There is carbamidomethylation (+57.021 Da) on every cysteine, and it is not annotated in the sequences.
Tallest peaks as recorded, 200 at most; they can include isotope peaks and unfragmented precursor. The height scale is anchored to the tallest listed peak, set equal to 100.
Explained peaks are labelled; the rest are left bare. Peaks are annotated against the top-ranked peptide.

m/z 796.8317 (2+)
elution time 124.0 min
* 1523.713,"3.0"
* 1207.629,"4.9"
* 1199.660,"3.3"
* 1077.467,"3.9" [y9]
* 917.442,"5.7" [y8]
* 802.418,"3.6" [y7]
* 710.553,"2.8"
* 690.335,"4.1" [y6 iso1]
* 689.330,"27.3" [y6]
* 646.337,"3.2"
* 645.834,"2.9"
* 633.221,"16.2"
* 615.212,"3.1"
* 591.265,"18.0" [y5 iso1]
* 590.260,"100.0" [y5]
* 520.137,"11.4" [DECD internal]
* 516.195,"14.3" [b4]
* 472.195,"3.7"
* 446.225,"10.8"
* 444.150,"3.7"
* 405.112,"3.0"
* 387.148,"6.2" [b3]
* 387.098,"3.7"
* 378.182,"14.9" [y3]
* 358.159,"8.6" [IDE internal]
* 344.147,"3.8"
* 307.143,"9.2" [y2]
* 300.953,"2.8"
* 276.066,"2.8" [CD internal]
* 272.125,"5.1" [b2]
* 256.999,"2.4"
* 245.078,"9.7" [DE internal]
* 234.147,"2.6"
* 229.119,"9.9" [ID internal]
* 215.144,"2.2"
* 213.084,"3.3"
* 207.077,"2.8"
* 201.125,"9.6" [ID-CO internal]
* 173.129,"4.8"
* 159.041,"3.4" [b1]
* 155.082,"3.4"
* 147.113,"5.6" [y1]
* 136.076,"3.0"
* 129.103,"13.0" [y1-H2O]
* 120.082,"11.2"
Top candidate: [Carbamyl]-DIDECDIVPDACK
Match probability: 90%
Modified residues: carbamylation on the N-terminus | Calculated mass: 1591.6494 Da | Error: -0.4 ppm | Explained intensity: 73% | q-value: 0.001 | Observed mass: 1591.649 Da

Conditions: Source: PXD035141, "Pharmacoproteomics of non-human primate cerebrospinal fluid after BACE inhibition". The sample derives from Macaca mulatta. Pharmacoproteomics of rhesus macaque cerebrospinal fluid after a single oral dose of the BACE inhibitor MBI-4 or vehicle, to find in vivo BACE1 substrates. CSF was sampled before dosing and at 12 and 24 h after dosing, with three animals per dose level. The sample: material: cerebrospinal fluid. Cleavage enzyme: trypsin. How were the spectra acquired? On Q Exactive, using HCD.